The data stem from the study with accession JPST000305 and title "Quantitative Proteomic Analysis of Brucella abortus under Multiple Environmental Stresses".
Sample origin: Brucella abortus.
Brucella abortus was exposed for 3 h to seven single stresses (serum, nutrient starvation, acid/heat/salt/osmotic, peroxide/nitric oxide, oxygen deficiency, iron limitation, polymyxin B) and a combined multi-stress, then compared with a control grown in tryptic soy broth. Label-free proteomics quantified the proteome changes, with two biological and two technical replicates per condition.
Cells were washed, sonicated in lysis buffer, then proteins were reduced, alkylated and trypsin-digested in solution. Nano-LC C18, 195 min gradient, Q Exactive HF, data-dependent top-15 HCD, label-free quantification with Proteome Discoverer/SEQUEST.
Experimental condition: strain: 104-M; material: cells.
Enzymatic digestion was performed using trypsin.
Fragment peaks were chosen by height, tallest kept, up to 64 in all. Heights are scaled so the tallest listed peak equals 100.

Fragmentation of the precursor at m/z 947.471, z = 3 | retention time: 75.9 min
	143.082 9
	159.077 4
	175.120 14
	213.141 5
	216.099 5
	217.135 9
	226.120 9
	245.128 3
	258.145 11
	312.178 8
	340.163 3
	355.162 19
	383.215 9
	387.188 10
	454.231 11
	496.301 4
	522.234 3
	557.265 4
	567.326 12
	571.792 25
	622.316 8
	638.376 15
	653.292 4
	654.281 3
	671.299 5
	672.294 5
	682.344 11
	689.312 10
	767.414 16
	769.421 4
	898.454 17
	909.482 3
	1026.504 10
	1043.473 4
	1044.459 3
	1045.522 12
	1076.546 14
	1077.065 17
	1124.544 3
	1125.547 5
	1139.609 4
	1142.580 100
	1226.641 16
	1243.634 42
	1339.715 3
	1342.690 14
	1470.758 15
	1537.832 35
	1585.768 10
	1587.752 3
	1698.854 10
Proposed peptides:
1. TGVESTNPQEVLDGAVTPFMEAALAHR: very high
Monoisotopic mass: 2839.3811 Da; Explained intensity: 81%; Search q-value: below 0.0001; Source protein: Peptide chain release factor 2 (prfB, Q57DJ3); Precursor neutral mass: 2839.391 Da
Marked peaks:
	143.082 9 = int(AA)
	159.077 4 = b2
	175.120 14 = y1
	213.141 5 = ?
	216.099 5 = int(TN)
	217.135 9 = int(PF-CO)
	226.120 9 = int(PQ)
	245.128 3 = int(PF)
	258.145 11 = b3
	312.178 8 = y2
	340.163 3 = int(NPQ)
	355.162 19 = int(PQE)
	383.215 9 = y3
	387.188 10 = b4
	454.231 11 = int(PQEV)
	496.301 4 = y4
	522.234 3 = ?
	557.265 4 = b6-H2O
	567.326 12 = y5
	571.792 25 = y10++
	622.316 8 = y11++
	638.376 15 = y6
	653.292 4 = ?
	654.281 3 = ?
	671.299 5 = b7-H2O
	672.294 5 = b7-NH3
	682.344 11 = int(PQEVLD)
	689.312 10 = b7
	767.414 16 = y7
	769.421 4 = ?
	898.454 17 = y8
	909.482 3 = ?
	1026.504 10 = ?
	1043.473 4 = b10
	1044.459 3 = ?
	1045.522 12 = y9
	1076.546 14 = y20++
	1077.065 17 = ?
	1124.544 3 = ?
	1125.547 5 = y10-NH3
	1139.609 4 = ?
	1142.580 100 = y10
	1226.641 16 = ?
	1243.634 42 = y11
	1339.715 3 = ?
	1342.690 14 = y12
	1470.758 15 = y14
	1537.832 35 = ?
	1585.768 10 = y15
	1587.752 3 = ?
	1698.854 10 = y16